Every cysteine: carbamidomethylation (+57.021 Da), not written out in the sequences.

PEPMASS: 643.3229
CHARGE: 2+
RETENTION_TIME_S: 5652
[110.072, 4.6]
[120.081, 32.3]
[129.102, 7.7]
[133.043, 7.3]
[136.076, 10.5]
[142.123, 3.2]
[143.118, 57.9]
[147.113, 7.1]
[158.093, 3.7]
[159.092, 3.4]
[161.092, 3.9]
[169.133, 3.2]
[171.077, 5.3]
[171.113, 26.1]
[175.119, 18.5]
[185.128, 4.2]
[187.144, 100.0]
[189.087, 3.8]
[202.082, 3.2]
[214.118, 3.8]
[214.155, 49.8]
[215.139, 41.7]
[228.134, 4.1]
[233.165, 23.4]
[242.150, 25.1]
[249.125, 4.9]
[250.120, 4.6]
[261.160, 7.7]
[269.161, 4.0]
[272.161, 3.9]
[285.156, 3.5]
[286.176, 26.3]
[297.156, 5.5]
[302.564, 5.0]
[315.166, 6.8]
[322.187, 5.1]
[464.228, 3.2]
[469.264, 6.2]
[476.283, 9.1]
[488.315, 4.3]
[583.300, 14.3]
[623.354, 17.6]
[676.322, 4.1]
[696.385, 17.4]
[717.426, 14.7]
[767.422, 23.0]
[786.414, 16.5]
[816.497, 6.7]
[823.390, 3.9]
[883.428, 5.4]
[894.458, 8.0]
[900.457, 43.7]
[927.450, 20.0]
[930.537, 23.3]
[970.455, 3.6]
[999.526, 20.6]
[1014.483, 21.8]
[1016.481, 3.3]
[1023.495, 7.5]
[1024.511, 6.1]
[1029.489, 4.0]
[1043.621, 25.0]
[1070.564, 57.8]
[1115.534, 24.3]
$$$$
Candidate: AVTSCALNFFR (very strong, 99%)
Modified residues: only the fixed ones
Precursor mass error: +2.1 ppm
Share of listed intensity explained: 29%
Cleavages seen: 8 of 10
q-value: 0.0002
From protein: Uncharacterized protein (GEV33_011426, A0A8J6L8X9)
Organism: Tenebrio molitor
Neutral mass: 1284.631 Da
Assigned peaks: 143.118 -> a2; 120.081 -> imm F; 171.113 -> b2; 1115.534 -> y9; 767.422 -> y6; 1014.483 -> y8; 927.450 -> y7; 175.119 -> y1; 696.385 -> y5; 583.300 -> y4; 133.043 -> imm C(cam); 322.187 -> y2; 272.161 -> b3; 158.093 -> y1-NH3; 464.228 -> y7^2
Another precursor seems to contribute: TIAVNYFSTLR [z=2] - 215.139 -> b2; 286.176 -> b3; 476.283 -> y4; 623.354 -> y5; 786.414 -> y6; 900.457 -> y7; 999.526 -> y8; 1070.564 -> y9

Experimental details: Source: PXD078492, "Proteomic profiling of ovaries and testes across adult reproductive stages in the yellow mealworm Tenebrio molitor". The biological material was derived from Tenebrio molitor. Recorded for this sample: material: ovary; time: 1 days post-eclosion. The peptides result from digestion with trypsin. MS2 spectra: HCD, acquired on Q Exactive HF.